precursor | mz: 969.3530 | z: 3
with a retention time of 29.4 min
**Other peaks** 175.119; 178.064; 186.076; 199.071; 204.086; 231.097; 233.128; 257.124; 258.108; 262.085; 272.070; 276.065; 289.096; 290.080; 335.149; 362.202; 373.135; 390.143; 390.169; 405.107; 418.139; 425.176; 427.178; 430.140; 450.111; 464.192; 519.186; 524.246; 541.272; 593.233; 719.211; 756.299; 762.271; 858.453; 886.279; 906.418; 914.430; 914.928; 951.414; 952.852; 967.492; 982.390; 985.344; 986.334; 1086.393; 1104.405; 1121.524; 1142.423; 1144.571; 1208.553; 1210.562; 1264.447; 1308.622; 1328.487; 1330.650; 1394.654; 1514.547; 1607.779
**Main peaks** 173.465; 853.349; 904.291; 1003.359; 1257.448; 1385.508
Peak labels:
175.119 y1
335.149 y2
464.192 y3
593.233 y4
756.299 y5
853.349 y6
427.178 y6²⁺
982.390 y7
1142.423 y8
1257.448 y9
1328.487 y10
1385.508 y11
1514.547 y12
290.080 b2
450.111 b3
719.211 b6
904.291 b8
1003.359 b9
1104.405 b10
1264.447 b11
272.070 b2-H2O
886.279 b8-H2O
985.344 b9-H2O
986.334 b9-NH3
1086.393 b10-H2O
262.085 a2
258.108 QE internal
276.065 DC[Carbamidomethyl] internal
289.096 C[Carbamidomethyl]Q internal
373.135 EGAD internal
390.143 TC[Carbamidomethyl]Q internal
405.107 DC[Carbamidomethyl]E internal
418.139 C[Carbamidomethyl]QE internal
430.140 C[Carbamidomethyl]GPD internal
519.186 TC[Carbamidomethyl]QE internal
Assignment: C[Carbamidomethyl]EC[Carbamidomethyl]GPDGQVTC[Carbamidomethyl]QEGADC[Carbamidomethyl]EPYEEC[Carbamidomethyl]R
Probability: 99%
Theoretical neutral mass: 2905.0354 Da; Explained intensity: 68%; Backbone bonds with an ion: 19 of 23; Precursor neutral mass: 2905.037 Da; Peptide ends: one end was not made by the enzyme

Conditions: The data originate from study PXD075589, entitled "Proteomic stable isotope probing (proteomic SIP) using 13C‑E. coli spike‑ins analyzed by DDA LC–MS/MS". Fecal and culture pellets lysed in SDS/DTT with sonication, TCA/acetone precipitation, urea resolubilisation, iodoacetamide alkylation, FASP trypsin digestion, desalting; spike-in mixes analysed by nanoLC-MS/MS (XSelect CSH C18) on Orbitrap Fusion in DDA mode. Conditions of this sample: organism: mouse gut microbiome with Escherichia coli spike-in; material: feces peptides spiked with E. coli peptides; treatment: 13C-labeled E. coli peptide spike-in; dose: 2 atom% 13C. Digested with trypsin. Tandem mass spectra were obtained on Orbitrap Fusion by means of HCD fragmentation.